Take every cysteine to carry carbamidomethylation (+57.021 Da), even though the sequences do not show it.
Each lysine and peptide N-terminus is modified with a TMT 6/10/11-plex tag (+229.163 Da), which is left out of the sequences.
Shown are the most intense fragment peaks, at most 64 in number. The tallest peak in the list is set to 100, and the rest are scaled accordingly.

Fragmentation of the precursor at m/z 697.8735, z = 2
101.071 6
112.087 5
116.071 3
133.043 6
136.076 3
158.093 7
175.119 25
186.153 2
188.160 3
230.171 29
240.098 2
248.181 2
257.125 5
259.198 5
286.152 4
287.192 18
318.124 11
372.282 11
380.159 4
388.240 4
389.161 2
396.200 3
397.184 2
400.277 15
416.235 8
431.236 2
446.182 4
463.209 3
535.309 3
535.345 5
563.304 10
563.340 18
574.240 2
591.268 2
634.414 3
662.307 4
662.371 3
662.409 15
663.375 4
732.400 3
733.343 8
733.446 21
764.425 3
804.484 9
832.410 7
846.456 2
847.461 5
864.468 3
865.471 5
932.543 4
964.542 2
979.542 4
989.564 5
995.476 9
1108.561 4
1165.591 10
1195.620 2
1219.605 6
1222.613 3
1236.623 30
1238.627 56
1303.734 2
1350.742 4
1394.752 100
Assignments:
y1 +R 175.119
y4 +GAC 463.209
y5 +Q 591.268
y6 +A 662.307
y7 +A 733.343
y8 +V 832.410
y9 +Y 995.476
y10 +L 1108.561
b1 +G 287.192
b2 +L 400.277
b3 +Y 563.340
b4 +V 662.409
b5 +A 733.446
b6 +A 804.484
b7 +Q 932.543
b8 +G 989.564
y1-17 158.093
y2-17 318.124
y3-17 389.161
y4-17 446.182
y5-17 574.240
a1 259.198
a2 372.282
a3 535.345
a4 634.414
parent 1394.752
internal AQG 257.125
imm(Q) 101.071
imm(R-17) 112.087
imm(C(cam)) 133.043
imm(Y) 136.076
intact tag 230.171
Proposed sequence: GLYVAAQGACR, probability 0.99
PTMs: only the fixed ones; Calculated mass: 1393.7339 Da; Mass error: -1.0 ppm; Intensity explained: 65%; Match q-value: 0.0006; From protein: Agrin (AGRN, O00468); Taxon: Homo sapiens; Observed mass: 1393.732 Da

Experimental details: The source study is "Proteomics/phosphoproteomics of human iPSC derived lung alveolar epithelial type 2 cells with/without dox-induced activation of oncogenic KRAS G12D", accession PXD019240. Material from Homo sapiens was analysed. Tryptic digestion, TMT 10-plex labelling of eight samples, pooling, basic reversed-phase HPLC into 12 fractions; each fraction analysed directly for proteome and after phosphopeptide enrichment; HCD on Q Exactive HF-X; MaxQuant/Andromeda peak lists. The digest was prepared with trypsin. Spectrometer: Q Exactive HF-X. Fragment m/z values are singly charged equivalents where a charge could be assigned, and as recorded otherwise.